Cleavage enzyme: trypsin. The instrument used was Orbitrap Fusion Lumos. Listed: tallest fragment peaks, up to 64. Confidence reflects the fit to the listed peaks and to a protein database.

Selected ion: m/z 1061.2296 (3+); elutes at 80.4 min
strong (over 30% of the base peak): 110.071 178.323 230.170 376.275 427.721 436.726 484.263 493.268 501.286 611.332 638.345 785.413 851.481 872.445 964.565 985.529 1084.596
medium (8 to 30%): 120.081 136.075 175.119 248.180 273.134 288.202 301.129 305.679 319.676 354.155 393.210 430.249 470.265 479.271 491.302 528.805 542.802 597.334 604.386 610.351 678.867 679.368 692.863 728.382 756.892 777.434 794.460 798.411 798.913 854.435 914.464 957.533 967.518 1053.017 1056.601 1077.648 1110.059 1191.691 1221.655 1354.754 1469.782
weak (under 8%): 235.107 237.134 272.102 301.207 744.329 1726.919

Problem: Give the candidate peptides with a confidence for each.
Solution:
- [+229.1629]-AEAHFSLVHYAGTVDYNIIGW[+3.9949]LDK[+229.1629] (prob. 90%)

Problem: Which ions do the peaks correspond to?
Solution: immonium H (110.071) | immonium F (120.081) | immonium Y (136.075) | cleaved tag (230.170) | FS internal (235.107) | VH internal (237.134) | HY-CO internal (273.134) | HY internal (301.129) | b1 (301.207) | b4++ (319.676) | y1 (376.275) | b5++ (393.210) | b6-H2O++ (427.721) | b2 (430.249) | b6++ (436.726) | b7-H2O++ (484.263) | y2 (491.302) | b7++ (493.268) | b3 (501.286) | b8++ (542.802) | y3 (604.386) | a4 (610.351) | b9++ (611.332) | b4 (638.345) | b10++ (692.863) | b11++ (728.382) | b12++ (756.892) | y4-NH3 (777.434) | b5 (785.413) | y4 (794.460) | b13-H2O++ (798.411) | b13-H2O++ isotope (798.913) | y5 (851.481) | b6-H2O (854.435) | b6 (872.445) | b15++ (914.464) | a7 (957.533) | y6 (964.565) | b7-H2O (967.518) | b7 (985.529) | b17++ (1053.017) | a8 (1056.601) | y7 (1077.648) | b8 (1084.596) | y8 (1191.691) | b9 (1221.655) | y9 (1354.754) | y10 (1469.782) | y13 (1726.919)

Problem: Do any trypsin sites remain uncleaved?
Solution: None were missed.

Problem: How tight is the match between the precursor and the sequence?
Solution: The calculated value is m/z 1061.2289, and the resulting error is +0.6 ppm.

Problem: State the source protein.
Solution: Myosin-4 (Myh4, Q5SX39), residues 576 to 599.